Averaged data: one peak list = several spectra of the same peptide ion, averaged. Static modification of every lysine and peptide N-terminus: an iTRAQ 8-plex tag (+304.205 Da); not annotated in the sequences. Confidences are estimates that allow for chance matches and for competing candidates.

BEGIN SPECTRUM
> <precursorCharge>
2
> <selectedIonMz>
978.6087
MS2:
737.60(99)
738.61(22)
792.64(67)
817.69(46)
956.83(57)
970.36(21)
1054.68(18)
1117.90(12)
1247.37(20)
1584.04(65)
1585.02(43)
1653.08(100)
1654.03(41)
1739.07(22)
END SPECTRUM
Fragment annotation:
737.60: b1
792.64: b9++
1584.04: b9
1585.02: b9 isotope
738.61: b1 isotope
1054.68: b4
Ranked matches:
- KLFGVTTLDVVR 0.90
Modified residues: only the fixed ones
Elemental formula: C76[13C]14H154N22[15N]2O23
Calculated mass: 1955.2029 Da
Order not shown by the fragments: L2-G4, V5-D9, V10-R12

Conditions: Organism: Arabidopsis thaliana. The method of fragmentation was CID. The fragment scans are low resolution (about ±0.5 m/z).